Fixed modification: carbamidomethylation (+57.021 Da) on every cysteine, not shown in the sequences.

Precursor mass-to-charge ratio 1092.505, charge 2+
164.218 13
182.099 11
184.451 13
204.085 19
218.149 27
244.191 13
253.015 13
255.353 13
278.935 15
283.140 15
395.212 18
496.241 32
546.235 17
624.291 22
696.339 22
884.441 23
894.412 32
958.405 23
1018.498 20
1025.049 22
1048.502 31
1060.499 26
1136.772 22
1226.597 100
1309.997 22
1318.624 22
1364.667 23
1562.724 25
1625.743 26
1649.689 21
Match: GPQLYHM(ox)DPSGTFIQYDAK (90%)
Modifications: oxidation on M7
Elemental formula: C98H142N24O31S
Matched intensity: 50%
From protein: Proteasome subunit alpha type (MEDL_2383, A0A8S3PV36)
Protein positions: 134-152
Order taken from the database: G1-Q3, L4-Y5, M7-D8, P9-T12, F13-I14, Y16-D17, A18-K19
Fragment annotation: y2 at 218.149, b3 at 283.140, y4 at 496.241, y5 at 624.291, b6 at 696.339, y7 at 884.441, b8-CH4SO at 894.412, b8 at 958.405, parent-CH4SO(2+) at 1060.499, y11 at 1226.597, y14 at 1625.743

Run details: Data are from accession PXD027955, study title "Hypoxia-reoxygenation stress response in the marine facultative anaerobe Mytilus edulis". Material from Mytilus edulis was analysed. Digestive gland mitochondria; Pro-Q Diamond phosphoprotein enrichment; short SDS-PAGE, in-gel reduction, alkylation, trypsin digestion, StageTip cleanup; nano-LC reversed phase ESI-MS/MS on Q Exactive Plus, label-free. Sample conditions: material: digestive gland mitochondria; extract: phosphoprotein enrichment; treatment: hypoxia-reoxygenation (10 min anoxia, 15 min reoxygenation). The proteins were cleaved with trypsin.